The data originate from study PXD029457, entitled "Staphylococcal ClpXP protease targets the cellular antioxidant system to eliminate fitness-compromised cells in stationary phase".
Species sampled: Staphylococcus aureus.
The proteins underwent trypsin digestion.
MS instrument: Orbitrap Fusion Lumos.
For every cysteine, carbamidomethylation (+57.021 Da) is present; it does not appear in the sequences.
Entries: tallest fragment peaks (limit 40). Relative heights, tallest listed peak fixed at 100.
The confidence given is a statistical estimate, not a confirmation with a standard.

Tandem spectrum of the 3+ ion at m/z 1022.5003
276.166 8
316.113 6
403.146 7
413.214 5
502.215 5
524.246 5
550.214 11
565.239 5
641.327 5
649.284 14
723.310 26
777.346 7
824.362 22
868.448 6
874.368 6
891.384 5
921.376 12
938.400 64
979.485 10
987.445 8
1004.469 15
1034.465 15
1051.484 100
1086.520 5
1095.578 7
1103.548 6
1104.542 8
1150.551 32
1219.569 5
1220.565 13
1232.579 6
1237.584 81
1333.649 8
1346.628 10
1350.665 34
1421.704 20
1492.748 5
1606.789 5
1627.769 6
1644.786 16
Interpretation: FSDEAVQNLVEGGLNAALSVINTGTCETR
Confidence in the match: high, 99%
Modified residues: only the fixed ones | Monoisotopic mass: 3064.4771 Da | Intensity explained: 91% | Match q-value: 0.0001 | Neutral mass: 3064.479 Da | Stretches of unproven order: F1-A5, V10-E11, G24-T25, C26-E27, T28-R29
Peak identities: y2 (276.17), int DEA (316.11), int SDEA (403.15), int AVQN (413.21), b5 (550.21), y4 (565.24), b6 (649.28), y6 (723.31), b7 (777.35), y7 (824.36), b8 (891.38), y8-NH3 (921.38), y8 (938.40), b9-NH3 (987.45), b9 (1004.47), y9-NH3 (1034.47), y9 (1051.48), b10-NH3 (1086.52), y10 (1150.55), y11-H2O (1219.57), y11-NH3 (1220.57), b11 (1232.58), y11 (1237.58), y12-NH3 (1333.65), b13 (1346.63), y12 (1350.67), y13 (1421.70), y14 (1492.75), y15 (1606.79), b16-NH3 (1627.77), b16 (1644.79)